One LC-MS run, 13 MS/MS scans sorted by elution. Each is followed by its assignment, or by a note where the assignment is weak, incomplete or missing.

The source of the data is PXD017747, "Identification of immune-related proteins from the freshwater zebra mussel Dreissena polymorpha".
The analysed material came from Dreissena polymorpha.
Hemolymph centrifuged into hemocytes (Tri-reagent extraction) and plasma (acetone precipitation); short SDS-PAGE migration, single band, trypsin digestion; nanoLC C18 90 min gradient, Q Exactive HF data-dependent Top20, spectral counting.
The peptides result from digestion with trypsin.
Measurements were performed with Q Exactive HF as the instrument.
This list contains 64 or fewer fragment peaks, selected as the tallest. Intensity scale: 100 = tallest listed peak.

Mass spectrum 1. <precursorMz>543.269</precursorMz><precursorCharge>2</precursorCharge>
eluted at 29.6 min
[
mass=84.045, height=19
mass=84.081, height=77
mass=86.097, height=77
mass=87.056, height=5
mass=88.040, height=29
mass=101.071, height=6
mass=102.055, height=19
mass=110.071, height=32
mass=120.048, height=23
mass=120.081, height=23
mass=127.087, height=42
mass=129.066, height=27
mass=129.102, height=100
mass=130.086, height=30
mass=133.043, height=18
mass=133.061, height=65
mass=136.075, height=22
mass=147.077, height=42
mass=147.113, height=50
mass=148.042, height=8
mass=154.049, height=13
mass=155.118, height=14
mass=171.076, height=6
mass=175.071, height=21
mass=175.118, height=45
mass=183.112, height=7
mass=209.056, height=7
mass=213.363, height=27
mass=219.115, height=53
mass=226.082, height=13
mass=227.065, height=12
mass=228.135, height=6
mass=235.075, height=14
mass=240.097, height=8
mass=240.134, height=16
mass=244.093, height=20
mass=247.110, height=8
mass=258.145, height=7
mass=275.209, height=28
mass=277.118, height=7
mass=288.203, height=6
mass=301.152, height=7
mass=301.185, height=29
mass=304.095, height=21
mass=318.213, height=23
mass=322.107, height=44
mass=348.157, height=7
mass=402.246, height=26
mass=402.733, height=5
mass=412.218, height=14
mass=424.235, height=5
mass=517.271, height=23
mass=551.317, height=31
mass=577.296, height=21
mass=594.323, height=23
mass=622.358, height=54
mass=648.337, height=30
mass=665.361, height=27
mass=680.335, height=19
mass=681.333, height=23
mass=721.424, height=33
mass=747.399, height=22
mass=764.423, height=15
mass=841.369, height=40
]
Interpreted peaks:
147.113 y1
318.213 y2
594.323 y4
665.361 y5
764.423 y6
175.071 b2
322.107 b3
129.102 y1-H2O
130.086 y1-NH3
301.185 y2-NH3
577.296 y4-NH3
648.337 y5-NH3
747.399 y6-NH3
304.095 b3-H2O
147.077 a2
348.157 int(AFE)
84.045 Imm-E-H2O
84.081 Imm-K-NH3
102.055 Imm-E
120.081 Imm-F
Best hit: SSM[Oxidation]VAFEK[Carbamyl]K (0.90)
Mods: oxidation on M3 and carbamylation on K8
Theoretical neutral mass: 1084.5223 Da
Matched intensity: 40%
Backbone bonds with an ion: 6 of 8

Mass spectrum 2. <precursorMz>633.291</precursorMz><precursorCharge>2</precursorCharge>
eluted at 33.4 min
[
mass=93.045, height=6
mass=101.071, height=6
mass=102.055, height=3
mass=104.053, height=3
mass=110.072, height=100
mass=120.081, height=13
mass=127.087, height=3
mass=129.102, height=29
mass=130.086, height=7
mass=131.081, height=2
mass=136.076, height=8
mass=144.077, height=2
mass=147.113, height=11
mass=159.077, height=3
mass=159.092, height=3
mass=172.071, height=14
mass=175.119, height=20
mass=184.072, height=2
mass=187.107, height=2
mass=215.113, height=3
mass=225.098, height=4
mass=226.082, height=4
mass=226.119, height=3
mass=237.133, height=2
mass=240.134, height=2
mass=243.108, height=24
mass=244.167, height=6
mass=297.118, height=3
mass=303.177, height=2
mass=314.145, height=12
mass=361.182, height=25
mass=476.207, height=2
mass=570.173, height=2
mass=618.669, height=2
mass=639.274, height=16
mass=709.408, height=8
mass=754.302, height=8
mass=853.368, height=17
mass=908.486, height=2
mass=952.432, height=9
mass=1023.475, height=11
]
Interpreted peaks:
175.119 y1
361.182 y3
476.207 y4
639.274 y5
754.302 y6
853.368 y7
952.432 y8
1023.475 y9
172.071 b2
243.108 b3
314.145 b4
225.098 b3-H2O
226.082 b3-NH3
297.118 b4-NH3
144.077 a2
215.113 a3
102.055 Imm-E
136.076 Imm-Y
Best hit: NGAAVVDYN[Deamidated]GER (0.99)
Mods: deamidation on N9
Theoretical neutral mass: 1264.5684 Da
Matched intensity: 45%
Backbone bonds with an ion: 9 of 11

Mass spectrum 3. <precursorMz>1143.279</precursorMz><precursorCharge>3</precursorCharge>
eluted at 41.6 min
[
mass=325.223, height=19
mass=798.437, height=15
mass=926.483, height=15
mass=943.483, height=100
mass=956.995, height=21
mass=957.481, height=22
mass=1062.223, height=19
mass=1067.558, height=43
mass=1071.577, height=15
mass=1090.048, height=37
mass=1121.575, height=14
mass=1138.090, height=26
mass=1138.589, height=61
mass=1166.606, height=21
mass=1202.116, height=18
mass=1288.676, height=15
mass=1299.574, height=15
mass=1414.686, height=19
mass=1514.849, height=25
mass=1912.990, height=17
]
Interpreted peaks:
943.483 y8
1071.577 y9
1912.990 y17
956.995 y17++
1138.090 y21++
1166.606 y22++
1202.116 y23++
1067.558 y30+++
1514.849 b15
325.223 int(PVK)
1138.589 y21++ 13C
Best hit: LIPVKTEKDAGPPPAPQTATSQQKPSLENIDR with an M+1 precursor (0.60)

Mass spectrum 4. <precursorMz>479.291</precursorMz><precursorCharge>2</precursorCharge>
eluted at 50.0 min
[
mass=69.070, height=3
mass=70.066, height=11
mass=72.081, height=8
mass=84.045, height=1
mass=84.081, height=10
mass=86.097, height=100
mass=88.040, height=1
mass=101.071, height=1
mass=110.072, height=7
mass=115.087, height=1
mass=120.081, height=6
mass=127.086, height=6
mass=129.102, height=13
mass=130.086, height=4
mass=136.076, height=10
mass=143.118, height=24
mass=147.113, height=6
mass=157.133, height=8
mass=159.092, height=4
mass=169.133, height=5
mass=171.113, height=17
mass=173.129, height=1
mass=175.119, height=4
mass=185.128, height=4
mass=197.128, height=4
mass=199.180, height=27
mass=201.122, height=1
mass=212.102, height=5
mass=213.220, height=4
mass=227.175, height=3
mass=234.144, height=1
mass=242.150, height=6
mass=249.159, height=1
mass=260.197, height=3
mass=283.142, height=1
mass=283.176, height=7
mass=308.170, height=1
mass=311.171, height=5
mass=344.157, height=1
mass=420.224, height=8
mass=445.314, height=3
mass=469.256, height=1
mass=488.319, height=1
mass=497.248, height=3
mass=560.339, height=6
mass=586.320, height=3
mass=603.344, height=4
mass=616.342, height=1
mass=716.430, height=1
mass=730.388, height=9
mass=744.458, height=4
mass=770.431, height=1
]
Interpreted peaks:
147.113 y1
260.197 y2
488.319 y4
603.344 y5
716.430 y6
171.113 b2
242.150 b3
129.102 y1-H2O
130.086 y1-NH3
586.320 y5-NH3
143.118 a2
157.133 int(LA-CO)
185.128 int(LA)
344.157 int(DGK[Carbamyl])
84.081 Imm-K-NH3
86.097 Imm-L/I
88.040 Imm-D
Best hit: GLALDGK[Carbamyl]LK (0.75)

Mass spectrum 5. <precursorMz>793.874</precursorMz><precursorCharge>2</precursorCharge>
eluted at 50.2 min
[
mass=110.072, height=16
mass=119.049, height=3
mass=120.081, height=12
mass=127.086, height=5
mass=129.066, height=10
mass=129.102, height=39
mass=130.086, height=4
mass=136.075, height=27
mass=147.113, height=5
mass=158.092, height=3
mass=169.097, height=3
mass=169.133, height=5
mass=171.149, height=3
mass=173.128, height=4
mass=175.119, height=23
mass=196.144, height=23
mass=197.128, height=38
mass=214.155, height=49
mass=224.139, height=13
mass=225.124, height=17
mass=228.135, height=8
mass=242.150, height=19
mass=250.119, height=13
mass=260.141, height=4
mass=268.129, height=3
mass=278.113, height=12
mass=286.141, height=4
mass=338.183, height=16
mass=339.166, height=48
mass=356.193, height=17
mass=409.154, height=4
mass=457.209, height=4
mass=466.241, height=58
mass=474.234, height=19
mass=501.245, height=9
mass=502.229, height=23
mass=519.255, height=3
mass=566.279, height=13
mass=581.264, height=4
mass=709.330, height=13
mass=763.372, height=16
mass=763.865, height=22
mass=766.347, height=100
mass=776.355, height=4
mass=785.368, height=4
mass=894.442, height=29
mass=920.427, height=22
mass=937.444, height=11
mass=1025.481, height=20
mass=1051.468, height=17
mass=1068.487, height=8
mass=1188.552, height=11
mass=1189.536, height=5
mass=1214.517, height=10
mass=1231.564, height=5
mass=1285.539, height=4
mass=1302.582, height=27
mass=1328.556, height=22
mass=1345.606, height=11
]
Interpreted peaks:
175.119 y1
466.241 y4
581.264 y5
709.330 y7
766.347 y8
937.444 y9
1068.487 y10
1231.564 y11
1345.606 y12
242.150 b2
356.193 b3
519.255 b4
158.092 y1-NH3
920.427 y9-NH3
1051.468 y10-NH3
1214.517 y11-NH3
1328.556 y12-NH3
224.139 b2-H2O
225.124 b2-NH3
338.183 b3-H2O
339.166 b3-NH3
501.245 b4-H2O
502.229 b4-NH3
214.155 a2
785.368 precursor-NH3++
129.066 int(GA)
228.135 int(IN)
250.119 int(NY-CO)
278.113 int(NY)
409.154 int(NYM)
120.081 Imm-F
136.075 Imm-Y
Best hit: QINYMK[Carbamyl]GGADSGFR (0.90)
Mods: carbamylation on K6
Theoretical neutral mass: 1585.7307 Da
Matched intensity: 65%
Backbone bonds with an ion: 9 of 13

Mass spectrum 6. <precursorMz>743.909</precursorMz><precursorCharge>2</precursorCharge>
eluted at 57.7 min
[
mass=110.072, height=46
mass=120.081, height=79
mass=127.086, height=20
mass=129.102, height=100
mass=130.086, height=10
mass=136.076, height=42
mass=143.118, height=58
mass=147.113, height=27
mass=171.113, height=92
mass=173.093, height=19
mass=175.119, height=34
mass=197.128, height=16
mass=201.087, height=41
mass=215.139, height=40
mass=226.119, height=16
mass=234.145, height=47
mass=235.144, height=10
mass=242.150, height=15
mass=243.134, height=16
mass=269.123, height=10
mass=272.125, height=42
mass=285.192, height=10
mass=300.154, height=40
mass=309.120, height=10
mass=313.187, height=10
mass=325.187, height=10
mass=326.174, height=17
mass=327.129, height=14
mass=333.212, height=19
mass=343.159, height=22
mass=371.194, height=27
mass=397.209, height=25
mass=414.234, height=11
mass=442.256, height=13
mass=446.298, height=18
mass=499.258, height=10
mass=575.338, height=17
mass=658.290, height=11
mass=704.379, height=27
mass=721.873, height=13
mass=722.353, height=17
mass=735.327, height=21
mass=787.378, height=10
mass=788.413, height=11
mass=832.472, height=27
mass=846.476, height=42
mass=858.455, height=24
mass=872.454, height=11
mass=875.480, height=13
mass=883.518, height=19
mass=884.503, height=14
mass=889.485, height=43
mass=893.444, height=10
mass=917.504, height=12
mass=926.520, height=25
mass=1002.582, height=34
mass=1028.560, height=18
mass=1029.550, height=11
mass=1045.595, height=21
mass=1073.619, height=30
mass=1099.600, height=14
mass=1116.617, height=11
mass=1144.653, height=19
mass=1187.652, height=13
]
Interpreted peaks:
147.113 y1
234.145 y2
333.212 y3
446.298 y4
575.338 y5
704.379 y6
875.480 y7
1045.595 y9
1116.617 y10
1187.652 y11
171.113 b2
300.154 b3
371.194 b4
499.258 b6
129.102 y1-H2O
130.086 y1-NH3
858.455 y7-NH3
1028.560 y9-NH3
1099.600 y10-NH3
143.118 a2
242.150 int(AGI)
272.125 int(AEA)
313.187 int(AAGI)
343.159 int(AEAA)
414.234 int(IK[Carbamyl]E)
Best hit: VAEAAGIK[Carbamyl]EELVSK (0.90)
Mods: carbamylation on K8
Theoretical neutral mass: 1485.8039 Da
Matched intensity: 45%
Backbone bonds with an ion: 12 of 13

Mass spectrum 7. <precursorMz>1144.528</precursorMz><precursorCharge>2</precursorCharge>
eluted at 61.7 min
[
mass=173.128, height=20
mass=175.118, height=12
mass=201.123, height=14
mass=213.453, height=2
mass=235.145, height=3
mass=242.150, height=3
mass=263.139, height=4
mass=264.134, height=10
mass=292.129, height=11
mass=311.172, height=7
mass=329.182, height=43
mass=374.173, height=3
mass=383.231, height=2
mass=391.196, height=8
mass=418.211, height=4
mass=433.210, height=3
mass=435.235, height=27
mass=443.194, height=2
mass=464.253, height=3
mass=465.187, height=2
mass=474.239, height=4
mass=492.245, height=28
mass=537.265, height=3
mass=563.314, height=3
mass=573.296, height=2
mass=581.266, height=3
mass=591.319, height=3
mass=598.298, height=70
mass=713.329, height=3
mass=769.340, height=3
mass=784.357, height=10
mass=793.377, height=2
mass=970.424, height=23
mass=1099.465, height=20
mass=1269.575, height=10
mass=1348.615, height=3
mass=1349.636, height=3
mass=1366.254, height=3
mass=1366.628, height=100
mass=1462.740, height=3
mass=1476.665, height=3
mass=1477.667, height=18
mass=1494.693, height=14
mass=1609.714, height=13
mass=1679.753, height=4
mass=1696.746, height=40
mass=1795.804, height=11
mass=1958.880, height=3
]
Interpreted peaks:
175.118 y1
435.235 y3
598.298 y4
713.329 y5
784.357 y6
970.424 y8
1099.465 y9
1269.575 y11
1366.628 y12
1494.693 y13
1609.714 y14
1696.746 y15
1795.804 y16
1958.880 y17
201.123 b2
329.182 b3
492.245 b4
591.319 b5
793.377 b7
418.211 y3-NH3
581.266 y4-NH3
1348.615 y12-H2O
1476.665 y13-H2O
1477.667 y13-NH3
311.172 b3-H2O
474.239 b4-H2O
573.296 b5-H2O
173.128 a2
464.253 a4
235.145 int(YV-CO)
242.150 int(LQ)
263.139 int(YV)
264.134 int(QY-CO)
292.129 int(QY)
391.196 int(QYV)
Best hit: SLQYVSDQPGIEGEADYPYR with an M+1 precursor (0.99)
Mods: none
Theoretical neutral mass: 2286.0441 Da
Matched intensity: 94%
Backbone bonds with an ion: 15 of 19

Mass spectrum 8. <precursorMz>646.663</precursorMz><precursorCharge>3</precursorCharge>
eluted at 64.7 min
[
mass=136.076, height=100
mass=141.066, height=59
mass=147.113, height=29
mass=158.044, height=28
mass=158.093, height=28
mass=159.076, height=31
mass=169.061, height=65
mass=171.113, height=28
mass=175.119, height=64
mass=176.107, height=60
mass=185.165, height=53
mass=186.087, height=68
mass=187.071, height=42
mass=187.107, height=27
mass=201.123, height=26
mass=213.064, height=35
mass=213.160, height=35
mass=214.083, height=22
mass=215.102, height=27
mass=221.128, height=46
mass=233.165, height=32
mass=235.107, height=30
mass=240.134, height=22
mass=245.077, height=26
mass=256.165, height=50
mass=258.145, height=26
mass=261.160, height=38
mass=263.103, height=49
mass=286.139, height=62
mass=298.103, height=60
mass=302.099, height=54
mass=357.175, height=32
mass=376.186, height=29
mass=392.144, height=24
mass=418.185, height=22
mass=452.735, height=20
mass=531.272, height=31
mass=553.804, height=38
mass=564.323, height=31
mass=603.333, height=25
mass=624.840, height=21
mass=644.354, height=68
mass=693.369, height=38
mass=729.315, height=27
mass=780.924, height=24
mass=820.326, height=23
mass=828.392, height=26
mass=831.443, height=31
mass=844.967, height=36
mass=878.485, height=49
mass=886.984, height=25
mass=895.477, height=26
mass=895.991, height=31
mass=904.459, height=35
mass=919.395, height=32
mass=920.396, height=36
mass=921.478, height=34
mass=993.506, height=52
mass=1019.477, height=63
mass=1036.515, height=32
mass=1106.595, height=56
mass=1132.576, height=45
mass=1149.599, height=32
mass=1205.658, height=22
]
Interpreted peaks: none
Best hit: unknown

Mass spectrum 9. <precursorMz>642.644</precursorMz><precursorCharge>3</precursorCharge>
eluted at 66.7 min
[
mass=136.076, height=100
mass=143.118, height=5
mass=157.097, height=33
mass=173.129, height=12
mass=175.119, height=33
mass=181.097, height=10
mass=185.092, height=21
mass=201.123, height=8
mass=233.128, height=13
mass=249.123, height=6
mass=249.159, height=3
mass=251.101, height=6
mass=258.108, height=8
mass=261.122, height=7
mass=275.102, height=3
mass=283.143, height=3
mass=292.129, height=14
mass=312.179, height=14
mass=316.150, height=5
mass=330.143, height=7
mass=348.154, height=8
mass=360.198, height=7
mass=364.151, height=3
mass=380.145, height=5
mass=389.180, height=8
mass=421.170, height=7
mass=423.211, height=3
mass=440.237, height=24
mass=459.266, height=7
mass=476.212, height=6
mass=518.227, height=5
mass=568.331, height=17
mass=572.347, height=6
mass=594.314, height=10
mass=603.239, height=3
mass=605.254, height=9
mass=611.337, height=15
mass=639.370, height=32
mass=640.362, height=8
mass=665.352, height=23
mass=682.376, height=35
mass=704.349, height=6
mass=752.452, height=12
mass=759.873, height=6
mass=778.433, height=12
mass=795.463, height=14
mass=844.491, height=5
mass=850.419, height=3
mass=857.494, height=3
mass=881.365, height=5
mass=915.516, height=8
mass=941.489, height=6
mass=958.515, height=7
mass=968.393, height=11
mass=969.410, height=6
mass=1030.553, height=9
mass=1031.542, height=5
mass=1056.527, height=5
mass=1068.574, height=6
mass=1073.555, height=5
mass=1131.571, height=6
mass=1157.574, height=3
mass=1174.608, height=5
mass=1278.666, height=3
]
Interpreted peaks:
175.119 y1
312.179 y2
440.237 y3
611.337 y4
682.376 y5
795.463 y6
958.515 y7
1073.555 y8
1174.608 y9
185.092 b2
348.154 b3
476.212 b4
605.254 b5
968.393 b8
423.211 y3-NH3
594.314 y4-NH3
665.352 y5-NH3
778.433 y6-NH3
941.489 y7-NH3
1056.527 y8-NH3
1157.574 y9-NH3
330.143 b3-H2O
157.097 a2
233.128 int(PY-CO)
249.123 int(FT)
258.108 int(QE)
261.122 int(PY)
292.129 int(YQ)
364.151 int(FTD)
380.145 int(TDY)
389.180 int(PYQ)
421.170 int(YQE)
518.227 int(PYQE)
136.076 Imm-Y
Best hit: SPYQEFTDYLAK[Carbamyl]QHR (0.90)
Mods: carbamylation on K12
Theoretical neutral mass: 1924.9068 Da
Matched intensity: 69%
Backbone bonds with an ion: 13 of 14

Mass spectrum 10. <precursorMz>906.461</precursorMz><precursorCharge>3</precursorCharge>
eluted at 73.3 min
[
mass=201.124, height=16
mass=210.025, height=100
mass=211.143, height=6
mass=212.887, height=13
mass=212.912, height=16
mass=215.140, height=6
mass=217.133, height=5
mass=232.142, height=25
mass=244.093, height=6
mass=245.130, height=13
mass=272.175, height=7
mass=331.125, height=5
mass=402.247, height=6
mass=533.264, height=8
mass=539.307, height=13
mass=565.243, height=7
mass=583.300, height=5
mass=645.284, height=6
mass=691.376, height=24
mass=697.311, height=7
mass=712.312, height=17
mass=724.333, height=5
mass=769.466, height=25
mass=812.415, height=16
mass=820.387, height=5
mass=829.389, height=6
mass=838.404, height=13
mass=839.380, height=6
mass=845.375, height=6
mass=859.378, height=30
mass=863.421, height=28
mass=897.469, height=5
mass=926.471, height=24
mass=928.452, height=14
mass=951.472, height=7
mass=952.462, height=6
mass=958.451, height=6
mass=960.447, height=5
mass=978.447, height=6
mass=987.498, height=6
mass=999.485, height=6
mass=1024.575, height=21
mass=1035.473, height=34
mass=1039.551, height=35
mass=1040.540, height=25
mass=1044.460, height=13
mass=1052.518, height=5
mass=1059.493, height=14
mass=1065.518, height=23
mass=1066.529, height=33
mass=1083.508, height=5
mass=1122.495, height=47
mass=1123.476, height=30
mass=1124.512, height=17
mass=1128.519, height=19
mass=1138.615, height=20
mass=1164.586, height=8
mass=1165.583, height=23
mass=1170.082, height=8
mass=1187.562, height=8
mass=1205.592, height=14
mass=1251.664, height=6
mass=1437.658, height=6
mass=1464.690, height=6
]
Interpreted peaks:
232.142 y2
402.247 y4
539.307 y5
812.415 y7
926.471 y8
1039.551 y9
1138.615 y10
1170.082 y21++
1205.592 y22++
820.387 b8
697.311 b13++
952.462 b18++
1187.562 b11-H2O
Best hit: FGTANLTDRNN[Deamidated]GMAIVLNC[Carbamidomethyl]IHAVGR with an M+2 precursor (0.60); alternatively FGTANLTDRN[Deamidated]NGMAIVLNC[Carbamidomethyl]IHAVGR with an M+2 precursor (0.10); alternatively FGTAN[Deamidated]LTDRNNGMAIVLNC[Carbamidomethyl]IHAVGR with an M+2 precursor (0.10); alternatively FGTANLTDRNNGMAIVLNC[Carbamidomethyl]IHAVGR with an M+3 precursor (0.05)
Either deamidation, or the instrument picked a heavier isotope.

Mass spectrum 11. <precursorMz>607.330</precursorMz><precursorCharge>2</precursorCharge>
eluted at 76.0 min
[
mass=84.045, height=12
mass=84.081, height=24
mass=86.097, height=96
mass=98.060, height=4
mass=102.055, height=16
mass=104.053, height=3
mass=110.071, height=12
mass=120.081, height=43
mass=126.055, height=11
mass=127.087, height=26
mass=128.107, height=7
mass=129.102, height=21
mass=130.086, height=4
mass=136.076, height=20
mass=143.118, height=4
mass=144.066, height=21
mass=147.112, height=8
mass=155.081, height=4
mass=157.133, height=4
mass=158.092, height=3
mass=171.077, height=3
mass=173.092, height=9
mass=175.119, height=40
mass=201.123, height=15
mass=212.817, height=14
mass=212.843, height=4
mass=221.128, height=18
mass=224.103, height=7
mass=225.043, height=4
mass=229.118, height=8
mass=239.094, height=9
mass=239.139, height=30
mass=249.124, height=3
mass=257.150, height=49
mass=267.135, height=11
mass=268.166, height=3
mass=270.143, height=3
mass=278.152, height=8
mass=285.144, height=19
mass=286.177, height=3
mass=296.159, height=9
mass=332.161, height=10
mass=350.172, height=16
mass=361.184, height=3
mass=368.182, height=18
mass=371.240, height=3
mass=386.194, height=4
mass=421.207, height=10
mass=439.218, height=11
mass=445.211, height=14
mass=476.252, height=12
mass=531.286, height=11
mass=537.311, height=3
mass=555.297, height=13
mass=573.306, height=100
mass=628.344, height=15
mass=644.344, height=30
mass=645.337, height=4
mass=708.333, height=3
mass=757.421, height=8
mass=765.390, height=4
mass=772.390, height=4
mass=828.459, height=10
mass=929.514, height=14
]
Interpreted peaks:
147.112 y1
278.152 y2
476.252 y4
573.306 y5
644.344 y6
757.421 y7
828.459 y8
929.514 y9
285.144 b2
386.194 b3
129.102 y1-H2O
130.086 y1-NH3
555.297 y5-H2O
267.135 b2-H2O
368.182 b3-H2O
439.218 b4-H2O
144.066 a1
257.150 a2
155.081 int(TA-H2O)
173.092 int(TA)
268.166 int(ITA-H2O)
286.177 int(ITA)
296.159 int(PPT)
84.045 Imm-E-H2O
84.081 Imm-K-NH3
86.097 Imm-L/I
102.055 Imm-E
104.053 Imm-M
Best hit: [Acetyl]-EITALAPPTMK (0.85)
Mods: acetylation on the N-terminus
Theoretical neutral mass: 1212.6424 Da
Matched intensity: 58%
Backbone bonds with an ion: 8 of 10

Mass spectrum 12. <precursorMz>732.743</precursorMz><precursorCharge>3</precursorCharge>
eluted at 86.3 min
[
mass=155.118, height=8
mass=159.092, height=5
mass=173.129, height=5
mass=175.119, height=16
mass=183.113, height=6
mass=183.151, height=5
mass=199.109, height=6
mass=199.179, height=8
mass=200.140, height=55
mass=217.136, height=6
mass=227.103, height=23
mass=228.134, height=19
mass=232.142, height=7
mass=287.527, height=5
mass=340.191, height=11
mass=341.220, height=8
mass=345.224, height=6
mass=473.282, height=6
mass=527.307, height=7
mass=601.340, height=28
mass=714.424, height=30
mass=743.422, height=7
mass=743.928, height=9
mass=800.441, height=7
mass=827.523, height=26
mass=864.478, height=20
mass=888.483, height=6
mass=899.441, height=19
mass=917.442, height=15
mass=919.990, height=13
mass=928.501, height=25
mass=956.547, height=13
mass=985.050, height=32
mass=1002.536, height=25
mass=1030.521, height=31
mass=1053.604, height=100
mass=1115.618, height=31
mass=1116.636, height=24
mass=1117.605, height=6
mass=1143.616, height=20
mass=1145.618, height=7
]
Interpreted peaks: none
Best hit: unknown

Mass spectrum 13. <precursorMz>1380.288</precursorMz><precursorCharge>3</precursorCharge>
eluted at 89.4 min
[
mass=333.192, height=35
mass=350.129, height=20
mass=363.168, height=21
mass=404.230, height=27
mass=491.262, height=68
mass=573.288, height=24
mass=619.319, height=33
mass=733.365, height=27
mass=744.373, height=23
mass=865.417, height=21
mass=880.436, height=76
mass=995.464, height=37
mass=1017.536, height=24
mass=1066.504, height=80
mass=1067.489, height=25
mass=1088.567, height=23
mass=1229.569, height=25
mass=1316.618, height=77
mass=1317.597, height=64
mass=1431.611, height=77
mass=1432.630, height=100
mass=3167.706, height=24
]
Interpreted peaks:
333.192 y2
404.230 y3
491.262 y4
619.319 y6
733.365 y7
880.436 y8
995.464 y9
1066.504 y10
1229.569 y11
1431.611 y13
573.288 b5
1017.536 b9
1088.567 b10
Best hit: VDTKEPFSLALDYAQ[Deamidated]VYFQC[Carbamidomethyl]C[Carbamidomethyl]GIDSYADFNGASAWK with an M+1 precursor (0.35); alternatively VDTKEPFSLALDYAQVYFQ[Deamidated]C[Carbamidomethyl]C[Carbamidomethyl]GIDSYADFNGASAWK with an M+1 precursor (0.30); alternatively VDTKEPFSLALDYAQVYFQC[Carbamidomethyl]C[Carbamidomethyl]GIDSYADFNGASAWK with an M+2 precursor (0.25)
Either deamidation, or the instrument picked a heavier isotope.